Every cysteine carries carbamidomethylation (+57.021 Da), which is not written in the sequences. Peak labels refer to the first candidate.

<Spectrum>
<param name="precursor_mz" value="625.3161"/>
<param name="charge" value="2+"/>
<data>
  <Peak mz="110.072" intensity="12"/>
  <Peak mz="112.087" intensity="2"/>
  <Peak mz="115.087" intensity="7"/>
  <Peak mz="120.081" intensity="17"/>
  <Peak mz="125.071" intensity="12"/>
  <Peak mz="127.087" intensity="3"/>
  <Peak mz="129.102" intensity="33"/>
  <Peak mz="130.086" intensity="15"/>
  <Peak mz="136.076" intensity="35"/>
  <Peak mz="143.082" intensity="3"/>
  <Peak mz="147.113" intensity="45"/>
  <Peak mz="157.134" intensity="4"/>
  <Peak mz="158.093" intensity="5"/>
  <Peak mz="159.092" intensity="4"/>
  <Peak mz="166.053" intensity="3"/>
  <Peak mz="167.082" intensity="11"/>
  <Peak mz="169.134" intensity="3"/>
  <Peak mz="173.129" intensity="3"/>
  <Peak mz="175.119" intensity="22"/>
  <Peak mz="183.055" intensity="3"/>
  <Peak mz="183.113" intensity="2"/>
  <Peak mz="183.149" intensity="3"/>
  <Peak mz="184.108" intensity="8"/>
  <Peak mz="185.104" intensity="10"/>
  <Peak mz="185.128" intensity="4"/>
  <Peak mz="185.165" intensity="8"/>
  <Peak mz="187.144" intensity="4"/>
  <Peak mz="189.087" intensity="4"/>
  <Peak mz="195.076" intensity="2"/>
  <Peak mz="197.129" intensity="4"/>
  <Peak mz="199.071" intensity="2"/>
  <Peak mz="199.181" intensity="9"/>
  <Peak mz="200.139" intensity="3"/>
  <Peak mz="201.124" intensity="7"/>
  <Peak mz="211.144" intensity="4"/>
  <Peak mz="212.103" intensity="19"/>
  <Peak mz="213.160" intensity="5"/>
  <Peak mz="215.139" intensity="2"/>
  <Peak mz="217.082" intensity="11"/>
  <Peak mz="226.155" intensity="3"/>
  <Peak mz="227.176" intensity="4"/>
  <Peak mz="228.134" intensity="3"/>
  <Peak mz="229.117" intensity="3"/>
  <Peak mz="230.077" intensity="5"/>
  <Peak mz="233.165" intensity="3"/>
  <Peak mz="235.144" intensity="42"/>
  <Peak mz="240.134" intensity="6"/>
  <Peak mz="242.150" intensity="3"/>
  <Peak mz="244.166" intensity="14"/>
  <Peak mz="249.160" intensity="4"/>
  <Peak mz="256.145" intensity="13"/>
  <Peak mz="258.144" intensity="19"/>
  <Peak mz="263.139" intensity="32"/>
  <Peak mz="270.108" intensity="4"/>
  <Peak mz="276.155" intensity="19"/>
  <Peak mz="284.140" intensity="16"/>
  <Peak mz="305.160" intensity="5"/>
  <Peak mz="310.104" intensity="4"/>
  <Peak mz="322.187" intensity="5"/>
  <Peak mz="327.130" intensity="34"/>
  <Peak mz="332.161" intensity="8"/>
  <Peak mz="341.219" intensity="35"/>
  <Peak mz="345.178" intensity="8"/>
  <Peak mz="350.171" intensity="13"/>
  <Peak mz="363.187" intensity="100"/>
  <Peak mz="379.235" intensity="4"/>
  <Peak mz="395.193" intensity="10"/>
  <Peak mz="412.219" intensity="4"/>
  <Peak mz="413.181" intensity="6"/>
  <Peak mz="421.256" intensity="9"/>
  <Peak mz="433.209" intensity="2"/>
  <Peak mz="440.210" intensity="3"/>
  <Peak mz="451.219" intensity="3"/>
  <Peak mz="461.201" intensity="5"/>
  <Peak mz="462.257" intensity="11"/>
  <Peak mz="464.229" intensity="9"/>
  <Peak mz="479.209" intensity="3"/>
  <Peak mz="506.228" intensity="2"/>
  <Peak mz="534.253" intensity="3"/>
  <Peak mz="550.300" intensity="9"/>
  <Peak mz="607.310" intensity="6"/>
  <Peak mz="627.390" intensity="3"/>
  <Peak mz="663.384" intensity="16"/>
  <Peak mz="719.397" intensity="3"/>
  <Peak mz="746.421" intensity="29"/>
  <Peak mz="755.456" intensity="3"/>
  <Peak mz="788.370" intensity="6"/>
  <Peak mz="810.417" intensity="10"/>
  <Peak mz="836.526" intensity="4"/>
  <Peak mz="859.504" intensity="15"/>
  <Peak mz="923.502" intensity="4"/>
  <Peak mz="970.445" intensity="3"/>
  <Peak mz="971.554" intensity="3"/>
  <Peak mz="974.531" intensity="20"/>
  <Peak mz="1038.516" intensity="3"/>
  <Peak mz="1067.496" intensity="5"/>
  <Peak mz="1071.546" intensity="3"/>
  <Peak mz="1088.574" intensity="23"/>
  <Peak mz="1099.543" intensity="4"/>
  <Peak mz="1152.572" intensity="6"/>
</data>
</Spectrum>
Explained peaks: 175.119 is y1, 322.187 is y2, 421.256 is y3, 550.300 is y4, 663.384 is y5, 810.417 is y6, 923.502 is y7, 462.257 is y7++, 1152.572 is y9, 212.103 is b2, 327.130 is b3, 440.210 is b4, 158.093 is y1-NH3, 305.160 is y2-NH3, 746.421 is y6-CH4SO, 859.504 is y7-CH4SO, 974.531 is y8-CH4SO, 1088.574 is y9-CH4SO, 195.076 is b2-NH3, 310.104 is b3-NH3, 184.108 is a2, 412.219 is a4, 112.087 is Imm-R-NH3, 120.081 is Imm-F
Match: PNDIM(ox)LEVFR (secure)
Mods: oxidation on M5; Monoisotopic mass: 1248.6173 Da; Precursor error: +0.3 ppm; Intensity explained: 28%

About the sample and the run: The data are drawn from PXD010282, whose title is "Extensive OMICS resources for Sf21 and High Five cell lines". Organisms in this study: Spodoptera frugiperda and Trichoplusia ni. Conditions of this sample: strain: Sf21; material: cells; extract: tryptic peptides, high pH reversed-phase prefractionated; method: MaxQuant Andromeda peak list, HCD FTMS. Digestion of the proteins employed trypsin. Fragment peaks have been charge-reduced to 1+ wherever their charge could be determined.